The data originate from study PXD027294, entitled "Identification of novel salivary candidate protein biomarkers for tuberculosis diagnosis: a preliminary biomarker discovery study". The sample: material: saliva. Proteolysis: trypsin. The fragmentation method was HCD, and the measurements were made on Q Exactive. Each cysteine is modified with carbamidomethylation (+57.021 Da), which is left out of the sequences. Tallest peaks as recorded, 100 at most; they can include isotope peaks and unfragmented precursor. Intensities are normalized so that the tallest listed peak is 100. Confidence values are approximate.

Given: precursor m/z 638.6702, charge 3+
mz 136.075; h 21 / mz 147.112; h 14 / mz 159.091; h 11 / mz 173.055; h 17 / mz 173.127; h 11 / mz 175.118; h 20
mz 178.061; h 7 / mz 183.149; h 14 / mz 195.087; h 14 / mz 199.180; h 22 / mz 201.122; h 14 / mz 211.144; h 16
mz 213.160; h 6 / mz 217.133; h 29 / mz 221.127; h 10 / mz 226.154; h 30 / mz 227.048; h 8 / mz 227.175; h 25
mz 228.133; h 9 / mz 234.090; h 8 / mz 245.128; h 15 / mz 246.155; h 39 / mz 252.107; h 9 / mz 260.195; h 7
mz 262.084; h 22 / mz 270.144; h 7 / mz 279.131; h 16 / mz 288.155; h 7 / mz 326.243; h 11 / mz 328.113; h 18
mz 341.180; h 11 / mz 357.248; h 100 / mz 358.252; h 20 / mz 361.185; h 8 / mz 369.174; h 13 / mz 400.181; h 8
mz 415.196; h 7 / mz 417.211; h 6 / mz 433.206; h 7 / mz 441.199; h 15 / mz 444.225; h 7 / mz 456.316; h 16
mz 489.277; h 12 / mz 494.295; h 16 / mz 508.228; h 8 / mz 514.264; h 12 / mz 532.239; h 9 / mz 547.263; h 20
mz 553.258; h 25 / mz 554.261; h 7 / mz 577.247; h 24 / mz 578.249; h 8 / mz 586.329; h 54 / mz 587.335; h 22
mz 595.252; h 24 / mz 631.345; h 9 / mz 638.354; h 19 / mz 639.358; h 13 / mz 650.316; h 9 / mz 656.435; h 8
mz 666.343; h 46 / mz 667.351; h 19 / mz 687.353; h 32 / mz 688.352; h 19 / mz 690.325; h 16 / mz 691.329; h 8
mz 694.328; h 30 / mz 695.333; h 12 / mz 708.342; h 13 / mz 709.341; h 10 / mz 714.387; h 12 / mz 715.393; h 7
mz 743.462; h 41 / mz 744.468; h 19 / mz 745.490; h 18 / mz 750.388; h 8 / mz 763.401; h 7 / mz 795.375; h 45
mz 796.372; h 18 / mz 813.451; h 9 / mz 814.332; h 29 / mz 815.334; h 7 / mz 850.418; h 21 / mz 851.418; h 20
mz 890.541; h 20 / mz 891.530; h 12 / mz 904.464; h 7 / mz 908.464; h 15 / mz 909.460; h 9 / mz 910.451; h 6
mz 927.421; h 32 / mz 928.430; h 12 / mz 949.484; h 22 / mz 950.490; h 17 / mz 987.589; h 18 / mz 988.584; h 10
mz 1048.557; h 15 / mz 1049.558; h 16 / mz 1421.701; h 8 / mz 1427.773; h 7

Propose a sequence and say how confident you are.
TCPKPDDLPFSTVVPLK
Certainty: 0.99

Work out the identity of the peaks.
y1 147.11 | a2 234.09 | y2 260.20 | b2 262.08 | internal STV-H2O 270.14 | internal STV 288.16 | internal PDD 328.11 | internal KPD 341.18 | y3 357.25 | y3 isotope 358.25 | internal PFST 433.21 | internal PDDL 441.20 | y4 456.32 | y9++ 494.30 | internal PKPDD 553.26 | internal PKPDD isotope 554.26 | internal PFSTVV 631.35 | y6 656.44 | internal PKPDDL 666.34 | internal PKPDDL isotope 667.35 | y13++ 714.39 | y7 743.46 | y7 isotope 744.47 | b7 814.33 | b7 isotope 815.33 | b8 927.42 | b8 isotope 928.43 | y9 987.59 | y13 1427.77

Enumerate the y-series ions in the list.
y1, y2, y3, y4, y6, y7, y9 and y13.